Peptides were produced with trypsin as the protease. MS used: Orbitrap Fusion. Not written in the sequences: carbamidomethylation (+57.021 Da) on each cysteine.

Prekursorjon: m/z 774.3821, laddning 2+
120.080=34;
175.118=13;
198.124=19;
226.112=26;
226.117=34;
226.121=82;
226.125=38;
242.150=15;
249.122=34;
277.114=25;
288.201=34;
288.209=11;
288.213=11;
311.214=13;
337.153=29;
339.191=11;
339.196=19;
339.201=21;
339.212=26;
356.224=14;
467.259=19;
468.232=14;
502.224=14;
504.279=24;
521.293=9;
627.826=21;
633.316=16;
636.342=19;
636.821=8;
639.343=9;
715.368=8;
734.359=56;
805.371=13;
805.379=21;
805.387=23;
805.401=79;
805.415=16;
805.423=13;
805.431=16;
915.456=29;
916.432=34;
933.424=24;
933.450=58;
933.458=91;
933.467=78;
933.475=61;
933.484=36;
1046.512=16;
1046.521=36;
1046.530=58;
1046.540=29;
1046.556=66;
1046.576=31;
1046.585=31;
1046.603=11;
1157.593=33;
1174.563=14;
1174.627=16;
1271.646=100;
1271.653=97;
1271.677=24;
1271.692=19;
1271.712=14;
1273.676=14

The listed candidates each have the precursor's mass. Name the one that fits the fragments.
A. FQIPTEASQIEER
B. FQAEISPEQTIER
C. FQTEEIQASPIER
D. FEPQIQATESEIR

Pick D, FEPQIQATESEIR. Looking at matched b and y ions, we get 2 for A, 2 for B, 2 for C and 14 for D.

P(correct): 99%
Peak annotations: 120.080 imm. F, 175.118 y1, 249.122 a2, 277.114 b2, 288.201 y2, 339.201 internal PQI, 467.259 internal PQIQ, 502.224 b4, 504.279 y4, 627.826 y11-NH3++, 633.316 y5, 636.342 y11++, 639.343 internal PQIQAT, 734.359 y6, 805.401 y7, 915.456 b8, 916.432 y8-NH3, 933.467 y8, 1046.540 y9, 1157.593 y10-NH3, 1174.627 y10, 1271.653 y11